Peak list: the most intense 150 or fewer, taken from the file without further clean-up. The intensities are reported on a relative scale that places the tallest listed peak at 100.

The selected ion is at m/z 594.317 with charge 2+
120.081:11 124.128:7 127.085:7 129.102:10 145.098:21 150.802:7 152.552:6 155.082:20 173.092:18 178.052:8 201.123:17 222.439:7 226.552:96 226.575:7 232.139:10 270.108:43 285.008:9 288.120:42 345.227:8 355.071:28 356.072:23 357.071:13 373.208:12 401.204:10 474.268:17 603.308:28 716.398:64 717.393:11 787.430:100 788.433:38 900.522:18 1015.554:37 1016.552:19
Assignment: ATDIALEELGR
P(correct): 99%
Elemental formula: C50H86N14O19
Calculated monoisotopic mass: 1186.6194 Da
Intensity explained: 65%
Backbone bonds with an ion: 8 of 10
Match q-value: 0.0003
Protein's organism: Fervidobacterium pennivorans
Precursor neutral mass: 1186.619 Da
Assigned peaks:
- a2, 145.098
- b2-H2O, 155.082
- b2, 173.092
- y2, 232.139
- b3-H2O, 270.108
- b3, 288.120
- y3, 345.227
- a4, 373.208
- b4, 401.204
- y4, 474.268
- y5, 603.308
- y6, 716.398
- y7, 787.430
- y7 M+1, 788.433
- y8, 900.522
- y9, 1015.554
- y9 M+1, 1016.552

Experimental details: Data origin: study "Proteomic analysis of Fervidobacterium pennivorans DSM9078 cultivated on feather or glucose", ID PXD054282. Sample species: Fervidobacterium pennivorans DSM 9078. Recorded for this sample: strain: DSM 9078; genome: CP003260. Digestion protease: trypsin. Measurements were performed with Orbitrap Exploris 480 as the instrument.